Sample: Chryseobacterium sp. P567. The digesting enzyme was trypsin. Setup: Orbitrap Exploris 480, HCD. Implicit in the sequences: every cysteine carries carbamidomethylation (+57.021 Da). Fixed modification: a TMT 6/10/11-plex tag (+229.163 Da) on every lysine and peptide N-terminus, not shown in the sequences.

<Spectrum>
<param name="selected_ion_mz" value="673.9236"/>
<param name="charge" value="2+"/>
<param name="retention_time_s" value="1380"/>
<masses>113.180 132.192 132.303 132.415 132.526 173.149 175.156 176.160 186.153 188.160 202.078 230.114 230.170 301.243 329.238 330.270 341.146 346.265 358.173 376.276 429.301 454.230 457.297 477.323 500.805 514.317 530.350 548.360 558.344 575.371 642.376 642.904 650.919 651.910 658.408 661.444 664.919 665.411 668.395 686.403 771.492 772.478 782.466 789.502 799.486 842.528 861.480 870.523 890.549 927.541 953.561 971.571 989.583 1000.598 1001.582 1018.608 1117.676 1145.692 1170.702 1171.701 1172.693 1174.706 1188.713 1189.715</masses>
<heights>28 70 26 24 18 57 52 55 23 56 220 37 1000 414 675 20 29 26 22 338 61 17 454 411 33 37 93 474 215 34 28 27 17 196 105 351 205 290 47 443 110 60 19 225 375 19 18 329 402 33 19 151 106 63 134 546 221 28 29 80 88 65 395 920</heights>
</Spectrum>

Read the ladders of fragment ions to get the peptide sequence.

Precursor (2+) at m/z 673.9236: neutral mass 1345.833 Da.

The y-ion series, read from the C-terminus, with a start of 19.018 (water plus a proton):
y1 376.276: +357.258 = K(+229.16)
y2 477.323: +101.047 = T
y3 548.360: +71.037 = A
y4 661.444: +113.084 = L/I
y5 789.502: +128.058 = Q
y6 890.549: +101.047 = T
y7 1018.608: +128.059 = Q
From: last y ion; to: whole peptide (MH+); difference: 328.23 = V with the terminal +229.16

The b ladder begins at 1.007 (a proton) and is read from the N-terminus:
b1 329.238: +328.231 = V with the terminal +229.16
b2 457.297: +128.059 = Q
b3 558.344: +101.047 = T
b4 686.403: +128.059 = Q
b5 799.486: +113.083 = L/I
b6 870.523: +71.037 = A
b7 971.571: +101.048 = T
Step from the last b ion to MH+ less water: 357.26 = K(+229.16)

The peptide comes out as VQTQLATK, calculated mass 1345.833 Da. These steps cannot tell L from I.

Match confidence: firm, 99%
Peak labels: 230.114 [internal QT], 230.170 [cleaved tag], 301.243 [a1], 329.238 [b1], 358.173 [internal QTQ], 376.276 [y1], 429.301 [a2], 457.297 [b2], 477.323 [y2], 500.805 [y7-18^2], 530.350 [a3], 548.360 [y3], 558.344 [b3], 658.408 [a4], 661.444 [y4], 664.919 [parent-18^2], 665.411 [parent-17^2], 668.395 [b4-18], 686.403 [b4], 771.492 [y5-18], 772.478 [y5-17], 782.466 [b5-17], 789.502 [y5], 799.486 [b5], 842.528 [a6], 870.523 [b6], 890.549 [y6], 953.561 [b7-18], 971.571 [b7], 1000.598 [y7-18], 1001.582 [y7-17], 1018.608 [y7]